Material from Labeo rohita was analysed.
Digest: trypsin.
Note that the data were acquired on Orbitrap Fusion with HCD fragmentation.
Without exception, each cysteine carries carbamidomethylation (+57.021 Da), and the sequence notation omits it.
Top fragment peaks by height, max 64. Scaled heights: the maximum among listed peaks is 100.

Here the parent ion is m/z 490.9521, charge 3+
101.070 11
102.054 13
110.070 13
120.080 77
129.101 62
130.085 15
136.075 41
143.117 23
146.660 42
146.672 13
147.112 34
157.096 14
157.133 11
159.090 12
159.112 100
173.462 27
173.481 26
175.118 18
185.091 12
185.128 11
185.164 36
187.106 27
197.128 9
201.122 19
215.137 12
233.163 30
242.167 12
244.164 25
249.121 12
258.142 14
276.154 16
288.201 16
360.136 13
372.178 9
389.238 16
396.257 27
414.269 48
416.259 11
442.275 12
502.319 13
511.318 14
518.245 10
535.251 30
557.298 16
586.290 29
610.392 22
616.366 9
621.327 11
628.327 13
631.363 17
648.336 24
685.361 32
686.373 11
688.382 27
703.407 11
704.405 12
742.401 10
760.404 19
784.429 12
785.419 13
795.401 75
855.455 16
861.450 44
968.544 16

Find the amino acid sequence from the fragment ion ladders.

The neutral mass is 1469.834 Da for the 3+ precursor at m/z 490.9521.

Here is the y series, read from the C-terminus and starting from water plus a proton (19.018):
y1 147.112: +128.094 = K
y2 276.154: +129.042 = E
y3 389.238: +113.084 = L/I
y4 502.319: +113.081 = L/I
y5 631.363: +129.044 = E
y6 760.404: +129.041 = E
y7 861.450: +101.046 = T
MH+ minus the last y ion: 609.39 = a stretch that the mass alone does not identify

The b-ion series, read from the N-terminus, with a start of 1.007 (one proton):
b ion 414.269: +413.262 = a stretch that the mass alone does not identify
b ion 511.318: +97.049 = P
b ion 610.392: +99.074 = V

Result: <gap 413.262>PVTEELLEK, incomplete where a mass is shown. Mass does not tell L from I, so L stands for either.

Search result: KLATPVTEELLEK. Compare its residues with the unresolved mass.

Gap 413.262 -> KLAT (413.264)
Whole peptide: calculated 1469.834 Da, measured 1469.834.

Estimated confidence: 99%
Assigned peaks:
102.05,immonium E
129.10,y1-H2O
130.09,y1-NH3
147.11,y1
258.14,y2-H2O
276.15,y2
360.14,int TEE
389.24,y3
396.26,b4-H2O
414.27,b4
502.32,y4
511.32,b5
610.39,b6
631.36,y5
742.40,y6-H2O
760.40,y6
861.45,y7